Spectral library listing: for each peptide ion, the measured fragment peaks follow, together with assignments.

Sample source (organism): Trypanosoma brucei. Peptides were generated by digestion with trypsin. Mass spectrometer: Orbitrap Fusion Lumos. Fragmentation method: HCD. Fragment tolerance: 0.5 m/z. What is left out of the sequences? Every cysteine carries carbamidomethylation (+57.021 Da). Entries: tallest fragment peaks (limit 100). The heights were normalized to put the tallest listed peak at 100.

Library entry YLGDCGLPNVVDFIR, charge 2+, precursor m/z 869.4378
159.05 3; 175.14 8 y1
185.21 3; 212.13 4
213.19 4; 218.11 4
227.18 3; 230.10 4
235.11 3; 242.14 3
249.14 29 a2; 250.08 3
272.15 5; 277.10 8 b2
288.16 3 y2; 299.08 3
300.18 6; 303.22 3
311.21 7; 312.17 3
315.14 4; 317.19 4
326.20 3; 331.16 9
333.08 6; 334.17 5
344.13 5; 345.19 3
381.22 3; 385.24 3
390.12 5; 401.18 3
402.20 3; 410.29 3
411.17 5; 413.27 4
416.18 3; 428.26 4
435.30 19 y3; 436.27 4 y3 13C
449.25 5 b4; 453.26 3
457.21 3; 458.16 3
475.17 7; 476.08 3
480.45 4; 485.23 3
494.13 3; 503.21 7
507.40 3; 512.24 3
513.21 4; 514.25 3
525.26 4; 526.32 3
530.24 4; 550.33 7 y4
551.24 3 y4 13C; 563.17 3
581.40 4; 594.56 3
597.32 3; 598.39 4
609.27 3 b5; 616.51 3
621.16 4; 625.36 3
626.32 5; 638.24 4 a6
642.29 3; 643.31 4
649.40 11 y5; 666.25 6 b6
721.55 3; 738.40 3
739.31 4; 748.43 4 y6
751.39 4 a7; 756.39 3
785.44 3; 825.43 3
851.43 4; 862.52 4 y7
942.49 3 y8-17; 959.60 100 y8
960.59 42 y8 13C; 1072.66 6 y9
1106.68 3; 1129.67 15 y10
1130.73 7 y10 13C; 1235.76 3
1289.72 13 y11; 1290.69 9 y11 13C
1306.75 3; 1404.73 5 y12
1405.77 3 y12 13C; 1461.77 26 y13
1462.79 15 y13 13C; 1466.75 3
How sure: secure

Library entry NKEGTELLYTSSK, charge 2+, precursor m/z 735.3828
129.18 100 y1-18; 130.14 17
131.12 11; 136.12 15 imm. Y
147.16 20 y1; 149.08 8
175.18 13; 184.16 21
185.14 10; 198.16 17
200.15 8; 209.12 66
210.12 11; 213.15 8
216.21 8 y2-18; 223.16 11
225.20 12 b2-18; 226.18 51 b2-17
227.19 8; 234.20 24 y2
237.25 8; 240.16 10
243.21 42 b2; 251.11 8
257.12 8; 258.15 8
268.14 17; 286.18 11
314.21 9; 321.23 33 y3
337.20 14; 350.20 8
354.23 17 b3-18; 355.28 20 b3-17
372.21 36 b3; 373.19 8 b3 13C
381.23 16; 382.20 8
401.23 12 a4; 409.25 27
410.28 16; 422.27 53 y4
423.24 9 y4 13C; 429.29 9 b4
494.36 13; 495.36 8
512.31 14 b5-18; 514.37 8
522.32 20; 523.36 16
530.37 10 b5; 560.32 14
561.31 10; 567.39 11
585.38 51 y5; 586.37 9 y5 13C
599.42 9; 625.40 13
635.48 8; 643.31 9
659.42 13 b6; 669.54 10
674.53 10; 678.56 26 y12^2+
683.64 38; 698.47 25 y6
699.34 10 y6 13C; 708.48 9
709.47 12; 717.50 19
718.47 21; 726.67 22 parent-18^2+
727.46 14; 769.46 19
770.43 25; 771.46 9
772.47 9 b7; 811.52 18 y7
833.46 15; 834.48 19
835.45 9; 882.52 13
883.54 16; 885.51 9 b8
940.63 13 y8; 946.54 9
947.50 12; 995.65 9
996.66 16; 1041.65 12 y9
1042.62 8 y9 13C; 1043.61 14
1060.61 11; 1080.64 10 y10-18
1098.65 78 y10; 1099.67 37 y10 13C
1209.69 19 y11-18; 1210.68 12
1227.75 65 y11; 1228.70 38 y11 13C
How sure: secure

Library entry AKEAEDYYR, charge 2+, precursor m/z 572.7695
110.14 2; 112.13 2
113.04 1; 129.18 100
130.12 7; 131.14 4
136.09 4 imm. Y; 139.10 2
149.10 3; 155.10 5
157.05 2; 158.04 4
173.15 1; 175.15 16 y1
183.15 5 b2-17; 187.11 1
195.13 3; 200.20 13 b2
201.12 4; 205.12 2
213.20 2; 222.18 2
223.16 2; 239.21 7
240.16 9; 241.16 2
245.10 1; 255.09 2
257.18 2; 258.21 1
259.16 2; 268.15 2
272.12 2; 279.18 2
284.21 2; 286.19 7
294.20 1; 295.23 1
299.16 2; 311.24 5 b3-18
312.20 3; 316.05 2
321.22 7 y2-17; 322.17 2
329.22 9 b3; 330.22 2
338.26 5 y2; 339.25 3
345.29 1; 351.21 1
356.18 1; 357.25 2
398.36 1; 400.23 1
402.32 2; 408.21 1
409.18 1; 427.21 2
428.16 1; 445.18 2
451.24 2; 479.23 1
484.28 3 y3-17; 501.30 25 y3
502.32 6 y3 13C; 508.64 2
515.80 3; 519.24 1
528.62 3; 529.30 2
531.45 3; 537.52 10 y8^2+
542.31 2; 554.30 2
555.29 7; 556.30 2
563.70 6; 564.42 5
599.32 2; 608.25 1
616.34 11 y4; 617.29 3 y4 13C
660.39 5; 661.38 1
727.37 2; 728.31 1
745.38 10 y5; 746.38 6 y5 13C
771.44 2; 772.42 1
789.46 9 b7-18; 790.40 3
816.45 36 y6; 817.45 15 y6 13C
888.49 11; 889.59 5
927.43 12 y7-18; 928.45 7
945.48 57 y7; 946.46 28 y7 13C
How sure: secure

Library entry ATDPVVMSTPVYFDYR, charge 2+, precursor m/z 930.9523
155.10 8 b2-18; 159.15 10
169.17 39; 175.12 15 y1
185.14 7; 197.18 36
199.15 6; 203.11 6
213.13 7; 228.15 6
230.14 6; 270.16 19 b3-18
284.20 12; 288.16 8 b3
296.23 37; 297.20 7
298.17 11; 312.18 22
324.16 6; 329.19 6
338.20 70 y2; 339.18 9
342.22 10; 344.25 6
360.18 6; 367.21 12 b4-18
383.29 6; 385.27 21 b4
387.18 8; 399.24 6
411.27 13; 419.19 6
427.22 9; 439.30 7
453.26 10 y3; 456.31 12 a5
458.28 6; 459.32 10
466.25 7 b5-18; 473.35 13
484.29 21 b5; 485.27 5 b5 13C
512.36 8; 514.29 6
525.43 6; 542.26 6
545.32 6; 555.31 8 a6
565.31 7; 566.30 6
573.30 8; 583.34 18 b6
584.39 7 b6 13C; 597.36 7
600.37 8 y4; 609.45 6
611.32 6; 613.32 6
615.27 7; 644.35 12
655.37 6; 672.42 15
686.50 6 a7; 687.40 5
714.39 10 b7; 741.31 6
757.40 6; 759.38 6
763.30 9 y5; 764.44 17
765.49 6; 767.45 7
779.51 6; 785.54 11
815.53 8; 859.31 6
886.62 12 y15-18^2+; 887.54 8
912.51 12; 913.54 14
942.51 6 y7-17; 959.55 66 y7
960.53 25 y7 13C; 1060.59 23 y8
1061.56 11 y8 13C; 1111.58 8
1147.62 74 y9; 1148.67 32 y9 13C
1216.61 10; 1217.56 7
1225.69 6; 1278.67 100 y10
1279.67 54 y10 13C; 1282.74 11
1283.75 7; 1377.76 59 y11
1378.75 32 y11 13C; 1476.81 6 y12
1573.89 10 y13; 1574.83 5 y13 13C
How sure: secure